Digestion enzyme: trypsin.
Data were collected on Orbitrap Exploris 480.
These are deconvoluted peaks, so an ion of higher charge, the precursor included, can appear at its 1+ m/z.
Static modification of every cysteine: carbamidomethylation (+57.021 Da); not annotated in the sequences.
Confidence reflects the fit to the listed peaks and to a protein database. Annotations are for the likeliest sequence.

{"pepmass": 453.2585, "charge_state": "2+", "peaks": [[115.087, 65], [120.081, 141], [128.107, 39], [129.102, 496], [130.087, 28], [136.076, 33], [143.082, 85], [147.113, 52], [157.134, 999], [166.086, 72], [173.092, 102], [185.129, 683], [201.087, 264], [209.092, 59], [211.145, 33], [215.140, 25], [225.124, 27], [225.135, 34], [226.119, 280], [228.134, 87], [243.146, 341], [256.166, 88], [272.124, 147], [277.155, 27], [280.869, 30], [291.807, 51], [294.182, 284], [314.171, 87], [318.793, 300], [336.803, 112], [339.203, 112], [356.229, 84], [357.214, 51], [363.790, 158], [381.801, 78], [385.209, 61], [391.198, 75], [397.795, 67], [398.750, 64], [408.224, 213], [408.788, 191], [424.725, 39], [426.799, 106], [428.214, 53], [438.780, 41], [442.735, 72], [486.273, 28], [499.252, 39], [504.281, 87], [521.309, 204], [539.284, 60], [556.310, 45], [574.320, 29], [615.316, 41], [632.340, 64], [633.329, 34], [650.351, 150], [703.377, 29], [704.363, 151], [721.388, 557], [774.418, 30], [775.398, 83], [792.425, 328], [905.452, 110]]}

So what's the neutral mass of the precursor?
904.502 Da, i.e. (m/z − 1.00728) × 2.

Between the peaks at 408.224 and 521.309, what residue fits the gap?
A gap of 113.085 fits leucine or isoleucine (L/I), residue mass 113.084.

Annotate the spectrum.
166.086  y_1
294.182  y_2
408.224  y_3
521.309  y_4
650.351  y_5
721.388  y_6
792.425  y_7
185.129  b_2
256.166  b_3
385.209  b_4
277.155  y_2-NH3
391.198  y_3-NH3
504.281  y_4-NH3
632.340  y_5-H2O
633.329  y_5-NH3
703.377  y_6-H2O
704.363  y_6-NH3
774.418  y_7-H2O
775.398  y_7-NH3
157.134  a_2
357.214  a_4
115.087  internal-AA-CO
143.082  internal-AA
173.092  internal-AE-CO
201.087  internal-AE
228.134  internal-LN
243.146  internal-NK
272.124  internal-AAE
314.171  internal-AEL
356.229  internal-LNK
428.214  internal-AELN
120.081  Imm-F

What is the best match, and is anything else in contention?
LAAELNKF
Chance of being right: 99%

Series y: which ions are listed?
y1, y2, y3, y4, y5, y6 and y7.

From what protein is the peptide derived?
Propionyl-CoA carboxylase alpha chain, mitochondrial (PCCA, P05165), residues 642 to 649.

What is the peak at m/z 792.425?
The ion at m/z 792.425 is y_7, corresponding to the last 7 residues (AAELNKF), charge 1+.

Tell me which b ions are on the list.
b2, b3 and b4.